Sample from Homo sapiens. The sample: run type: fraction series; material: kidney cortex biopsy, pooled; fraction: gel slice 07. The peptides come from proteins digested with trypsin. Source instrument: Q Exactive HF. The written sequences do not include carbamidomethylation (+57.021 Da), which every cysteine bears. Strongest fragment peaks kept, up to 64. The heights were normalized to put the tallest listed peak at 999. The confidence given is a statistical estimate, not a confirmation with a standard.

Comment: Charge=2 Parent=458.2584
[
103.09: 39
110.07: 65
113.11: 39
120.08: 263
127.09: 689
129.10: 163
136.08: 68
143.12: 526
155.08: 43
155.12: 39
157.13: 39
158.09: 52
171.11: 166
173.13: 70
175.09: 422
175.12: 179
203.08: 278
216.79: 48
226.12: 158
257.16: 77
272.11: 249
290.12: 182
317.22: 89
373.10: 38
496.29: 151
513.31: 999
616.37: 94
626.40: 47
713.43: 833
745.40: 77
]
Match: AMSIPQIR
Probability: 99%
Bond coverage: 4 of 7
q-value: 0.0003
Source protein: Dihydropyrimidine dehydrogenase [NADP(+)] (DPYD, Q12882)
Protein positions: 165-172
Stretches of unproven order: A1-M2, P5-I7
Fragment matches:
mz,ion
158.09,y(1)-NH3+
175.09,a(2)+
175.12,y(1)+
203.08,b(2)+
226.12,PQ internal
257.16,y(4)++
272.11,b(3)-H2O+
290.12,b(3)+
496.29,y(4)-NH3+
513.31,y(4)+
626.40,y(5)+
713.43,y(6)+